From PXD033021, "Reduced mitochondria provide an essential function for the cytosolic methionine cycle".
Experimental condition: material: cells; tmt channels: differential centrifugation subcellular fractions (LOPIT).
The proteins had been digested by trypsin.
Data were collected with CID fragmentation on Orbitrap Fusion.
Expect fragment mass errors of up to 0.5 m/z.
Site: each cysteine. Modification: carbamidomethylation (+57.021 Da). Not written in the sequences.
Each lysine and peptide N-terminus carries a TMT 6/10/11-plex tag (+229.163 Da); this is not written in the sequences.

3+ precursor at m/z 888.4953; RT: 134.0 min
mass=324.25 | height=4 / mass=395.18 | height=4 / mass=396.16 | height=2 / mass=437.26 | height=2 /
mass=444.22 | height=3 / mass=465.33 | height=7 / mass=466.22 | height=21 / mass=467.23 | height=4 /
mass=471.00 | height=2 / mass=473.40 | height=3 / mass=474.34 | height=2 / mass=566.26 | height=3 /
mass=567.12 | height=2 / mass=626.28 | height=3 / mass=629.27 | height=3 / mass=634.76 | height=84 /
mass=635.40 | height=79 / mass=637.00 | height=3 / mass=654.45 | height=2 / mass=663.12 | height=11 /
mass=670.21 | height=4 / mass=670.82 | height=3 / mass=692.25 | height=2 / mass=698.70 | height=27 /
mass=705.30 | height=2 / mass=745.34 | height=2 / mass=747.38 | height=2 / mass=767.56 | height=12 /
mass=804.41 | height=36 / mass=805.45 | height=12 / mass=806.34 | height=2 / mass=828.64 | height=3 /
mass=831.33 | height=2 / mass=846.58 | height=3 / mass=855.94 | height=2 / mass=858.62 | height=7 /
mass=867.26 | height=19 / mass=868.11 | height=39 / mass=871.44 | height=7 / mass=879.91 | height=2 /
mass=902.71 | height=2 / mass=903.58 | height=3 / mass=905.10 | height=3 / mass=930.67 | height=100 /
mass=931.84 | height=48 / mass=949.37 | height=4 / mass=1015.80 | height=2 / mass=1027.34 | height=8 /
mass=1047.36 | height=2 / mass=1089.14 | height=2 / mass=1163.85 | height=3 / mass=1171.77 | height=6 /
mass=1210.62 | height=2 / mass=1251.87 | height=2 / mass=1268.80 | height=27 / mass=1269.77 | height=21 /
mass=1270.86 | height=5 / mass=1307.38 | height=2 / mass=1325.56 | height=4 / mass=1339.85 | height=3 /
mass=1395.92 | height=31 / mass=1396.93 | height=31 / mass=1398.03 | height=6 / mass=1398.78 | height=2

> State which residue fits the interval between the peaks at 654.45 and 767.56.
The gap is 113.11, which matches leucine or isoleucine (L/I), residue mass 113.08.

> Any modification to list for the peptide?
Negative.

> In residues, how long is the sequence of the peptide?
It contains 21 residues.

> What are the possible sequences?
- TIPLLYPPEAAPPGNVPDESK (0.99)

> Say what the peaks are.
b2 = 444.22; b6++ or b11+++ = 466.22; y10++ = 634.76; b4 = 654.45; b10++ = 663.12; b11++ = 698.70; b5 = 767.56; y5 = 804.41; y5 iso1 = 805.45; y15++ = 867.26; a6 = 902.71; y6 = 903.58; b6 or b16++ = 930.67; y16++ = 949.37; y9 = 1171.77; y10 = 1268.80; y10 iso1 = 1269.77; y11 = 1339.85; b11 = 1395.92; b11 iso1 = 1396.93

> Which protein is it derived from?
G domain-containing protein (PAPYR_1202, A0ABQ8UT84), residues 77 to 97.

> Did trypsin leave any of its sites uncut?
No, none.